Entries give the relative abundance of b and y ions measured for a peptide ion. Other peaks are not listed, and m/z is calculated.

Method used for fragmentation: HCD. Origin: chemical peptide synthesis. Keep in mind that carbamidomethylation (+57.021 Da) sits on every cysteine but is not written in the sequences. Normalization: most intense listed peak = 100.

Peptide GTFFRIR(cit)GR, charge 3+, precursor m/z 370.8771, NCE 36
159.076 51 <b2>
175.119 100 <y1>
232.140 56 <y2>
329.709 19 <y5^2>
389.226 6 <y3>
403.243 70 <y6^2>
468.756 66 <b8^2>
476.777 41 <y7^2>
502.310 32 <y4>

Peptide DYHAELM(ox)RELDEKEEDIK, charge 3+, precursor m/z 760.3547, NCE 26
147.113 15 <y1>
260.197 95 <y2>
375.224 3 <y3>
416.156 26 <b3>
445.727 7 <y7^2>
487.194 8 <b4>
504.266 5 <y4>
516.732 1 <b8^2>
559.782 3 <y9^2>
581.253 5 <b9^2>
616.236 6 <b5>
633.309 4 <y5>
637.795 7 <b10^2>
695.309 16 <b11^2>
729.320 3 <b6>
775.872 5 <y12^2>
823.878 5 <b13^2>
832.414 8 <y13^2>
876.356 1 <b7>
888.399 6 <b14^2>
890.447 9 <y7>
896.935 15 <y14^2>
932.454 43 <y15^2>
952.920 6 <b15^2>
1000.983 11 <y16^2>
1005.474 4 <y8>
1010.434 100 <b16^2>
1066.976 12 <b17^2>
1389.610 3 <b11>

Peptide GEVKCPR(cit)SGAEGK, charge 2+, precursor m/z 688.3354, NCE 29
147.113 6 <y1>
187.071 36 <b2>
204.134 48 <y2>
286.140 22 <b3>
333.177 13 <y3>
404.214 7 <y4>
414.235 22 <b4>
461.235 18 <y5>
481.722 10 <y9^2>
545.769 50 <y10^2>
548.267 69 <y6>
574.265 100 <b5>
595.303 68 <y11^2>
671.318 8 <b6>
705.353 3 <y7>
802.405 97 <y8>
828.403 5 <b7>
915.435 2 <b8>
962.436 85 <y9>
1043.494 4 <b10>
1090.531 21 <y10>
1172.536 14 <b11>
1189.599 2 <y11>
1229.558 2 <b12>

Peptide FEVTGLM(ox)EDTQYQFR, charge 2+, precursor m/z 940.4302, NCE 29
175.119 14 <y1>
277.118 100 <b2>
322.187 26 <y2>
376.187 25 <b3>
450.246 25 <y3>
477.234 4 <b4>
534.256 4 <b5>
613.309 29 <y4>
617.264 6 <y9^2>
741.368 7 <y5>
752.840 24 <y12^2>
802.375 17 <y13^2>
842.416 41 <y6>
957.442 32 <y7>
1086.485 72 <y8>
1233.521 57 <y9>
1346.604 6 <y10>
1403.626 49 <y11>
1504.674 34 <y12>
1603.742 5 <y13>

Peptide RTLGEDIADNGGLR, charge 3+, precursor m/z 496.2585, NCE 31
175.119 4 <y1>
258.156 1 <b2>
279.156 1 <b5^2>
288.203 2 <y2>
336.669 3 <b6^2>
345.224 3 <y3>
371.240 6 <b3>
402.246 13 <y4>
428.262 4 <b4>
516.289 24 <y5>
557.304 10 <b5>
631.316 36 <y6>
672.331 100 <b6>
702.353 39 <y7>
785.415 19 <b7>
815.437 2 <y8>
856.452 3 <b8>
971.479 3 <b9>

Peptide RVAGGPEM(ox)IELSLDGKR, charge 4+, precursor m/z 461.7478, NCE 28
175.119 6 <y1>
180.621 10 <y3^2>
221.132 2 <b5^2>
269.658 8 <b6^2>
327.214 3 <b3>
334.180 7 <b7^2>
338.193 8 <y6^2>
360.235 13 <y3>
384.235 8 <b4>
393.213 2 <y10^3>
394.735 8 <y7^2>
407.697 6 <b8^2>
441.257 100 <b5>
459.256 12 <y8^2>
468.578 6 <y12^3>
475.262 17 <y4>
515.798 16 <y9^2>
588.346 10 <y5>
589.316 13 <y10^2>
667.352 22 <b7>
675.378 26 <y6>
788.462 16 <y7>
814.388 7 <b8>
917.505 14 <y8>